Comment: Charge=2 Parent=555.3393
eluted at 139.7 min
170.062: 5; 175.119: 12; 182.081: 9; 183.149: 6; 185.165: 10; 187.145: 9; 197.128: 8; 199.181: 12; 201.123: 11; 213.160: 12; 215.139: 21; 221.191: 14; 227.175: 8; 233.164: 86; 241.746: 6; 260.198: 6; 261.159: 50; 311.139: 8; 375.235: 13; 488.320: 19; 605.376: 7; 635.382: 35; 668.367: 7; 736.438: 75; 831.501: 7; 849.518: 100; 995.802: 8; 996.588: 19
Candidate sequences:
* LFLTFLSLR, 99%
Mods: none
Elemental formula: C55H88N12O12
Calculated monoisotopic mass: 1108.6645 Da
Precursor error: -0.4 ppm
Matched intensity: 80%
Cleavages seen: 7 of 8
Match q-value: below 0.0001
From protein: Uncharacterized protein (aq_1562, O67510)
Position in protein: 285-293
Residues whose order the peaks leave open: S7-L8
Explained peaks: [(175.119, "y1"), (375.235, "y3"), (488.320, "y4"), (635.382, "y5"), (736.438, "y6"), (849.518, "y7"), (996.588, "y8"), (261.159, "b2"), (831.501, "y7-18"), (233.164, "a2"), (187.145, "LT-28 internal"), (197.128, "LT-18 internal"), (201.123, "LS internal"), (215.139, "LT internal")]

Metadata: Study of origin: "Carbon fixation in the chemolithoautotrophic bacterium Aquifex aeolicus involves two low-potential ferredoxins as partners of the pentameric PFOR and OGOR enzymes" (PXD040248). Origin (species): Aquifex aeolicus. Sample conditions: strain: VF5; material: cells; medium: SME mineral medium with thiosulfate under H2/CO2; time: late exponential phase; extract: total protein extract (5% SDS), S-Trap digestion. Proteins were cut into peptides with trypsin. For these measurements the instrument was Q Exactive and fragmentation was done by HCD.